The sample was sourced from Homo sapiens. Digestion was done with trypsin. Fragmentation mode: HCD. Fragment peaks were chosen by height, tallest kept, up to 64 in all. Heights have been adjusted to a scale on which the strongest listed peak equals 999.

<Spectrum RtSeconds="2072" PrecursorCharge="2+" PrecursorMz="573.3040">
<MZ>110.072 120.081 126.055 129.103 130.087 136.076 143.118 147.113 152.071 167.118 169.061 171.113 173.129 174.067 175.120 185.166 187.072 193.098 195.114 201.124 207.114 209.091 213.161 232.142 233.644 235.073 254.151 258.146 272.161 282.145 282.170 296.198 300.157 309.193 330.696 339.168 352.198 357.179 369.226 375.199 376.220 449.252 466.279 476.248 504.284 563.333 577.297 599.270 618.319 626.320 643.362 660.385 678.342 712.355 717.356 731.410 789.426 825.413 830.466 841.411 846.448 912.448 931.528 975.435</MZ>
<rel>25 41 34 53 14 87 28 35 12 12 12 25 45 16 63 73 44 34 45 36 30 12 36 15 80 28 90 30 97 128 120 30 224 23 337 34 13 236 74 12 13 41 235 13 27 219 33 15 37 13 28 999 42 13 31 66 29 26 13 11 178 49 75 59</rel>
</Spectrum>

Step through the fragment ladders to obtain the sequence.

Precursor m/z 573.3040 at 2+ works out to 1144.593 Da neutral mass.

y ladder as read from the C-terminus, with water plus a proton (19.018) as the base:
y1 175.120: +156.102 = R
y3 369.226: +194.106 = perhaps P + P
y4 466.279: +97.053 = P
y5 563.333: +97.054 = P
y6 660.385: +97.052 = P
y7 789.426: +129.041 = E
y8 846.448: +57.022 = G
MH+ minus the last y ion: 299.15 = tentatively L/I + W, order unknown

Beginning at a proton (1.007), read the b ions from the N-terminus:
b 187.072: +186.065 = tentatively W, or A + D, or E + G, order unknown
b 300.157: +113.085 = L/I
b 357.179: +57.022 = G

These steps get as far as (186.065 Da)LGEPPP(194.106 Da)R, leaving the gaps open. Leu and Ile weigh the same, so both are written L.

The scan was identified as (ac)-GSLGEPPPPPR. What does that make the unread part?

Gap 186.065 -> (ac)-GS (186.064)
Gap 194.106 -> PP (194.106)
Peptide mass: 1144.588 Da (calculated).

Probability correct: 0.99
Fragment assignments: y1 (175.12), y3 (369.23), y4 (466.28), y5 (563.33), y5++ (282.17), y6 (660.39), y6++ (330.70), y7 (789.43), y8 (846.45), b2 (187.07), b3 (300.16), b4 (357.18), y3-NH3 (352.20), y4-NH3 (449.25), y6-NH3 (643.36), b2-H2O (169.06), b3-H2O (282.15), b4-H2O (339.17), a3 (272.16), int. LG-CO (143.12), int. PP-CO (167.12), int. LG (171.11), int. SL-CO (173.13), int. PP (195.11), int. SL (201.12), int. SLG (258.15)